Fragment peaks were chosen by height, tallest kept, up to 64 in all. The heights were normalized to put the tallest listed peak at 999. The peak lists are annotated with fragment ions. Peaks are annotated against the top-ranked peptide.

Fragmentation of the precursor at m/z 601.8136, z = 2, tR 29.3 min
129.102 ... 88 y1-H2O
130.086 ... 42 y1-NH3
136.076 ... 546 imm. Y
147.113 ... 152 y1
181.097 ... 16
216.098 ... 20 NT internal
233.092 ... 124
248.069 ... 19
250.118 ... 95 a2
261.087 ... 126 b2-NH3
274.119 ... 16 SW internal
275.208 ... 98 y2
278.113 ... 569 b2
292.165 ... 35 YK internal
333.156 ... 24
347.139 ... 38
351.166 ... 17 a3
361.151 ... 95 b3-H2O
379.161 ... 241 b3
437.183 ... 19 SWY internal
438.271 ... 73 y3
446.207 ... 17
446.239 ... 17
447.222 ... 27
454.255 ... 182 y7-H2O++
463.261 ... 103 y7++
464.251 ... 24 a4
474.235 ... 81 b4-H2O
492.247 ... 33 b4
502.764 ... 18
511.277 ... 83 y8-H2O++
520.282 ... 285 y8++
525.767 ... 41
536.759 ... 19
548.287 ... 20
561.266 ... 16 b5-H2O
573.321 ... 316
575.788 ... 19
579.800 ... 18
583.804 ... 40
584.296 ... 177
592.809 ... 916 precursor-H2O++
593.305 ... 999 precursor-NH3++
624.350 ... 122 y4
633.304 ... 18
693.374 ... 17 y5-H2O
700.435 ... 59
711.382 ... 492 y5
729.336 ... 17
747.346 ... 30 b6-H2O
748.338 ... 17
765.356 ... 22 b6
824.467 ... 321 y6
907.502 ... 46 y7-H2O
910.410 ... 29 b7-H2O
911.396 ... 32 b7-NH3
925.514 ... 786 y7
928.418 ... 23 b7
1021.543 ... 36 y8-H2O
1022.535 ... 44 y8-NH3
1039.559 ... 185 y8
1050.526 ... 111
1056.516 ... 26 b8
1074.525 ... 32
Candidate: YNTLSWYKK
Estimated confidence: near certain, 99%
Alternative assignments: -
Mods: none | Chemical formula: C58H83N13O15 | Explained intensity: 86% | Neutral mass: 1201.613 Da | Order not shown by the fragments: none

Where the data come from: MS2 fragmentation method: HCD. These are synthetic peptides, not a digest.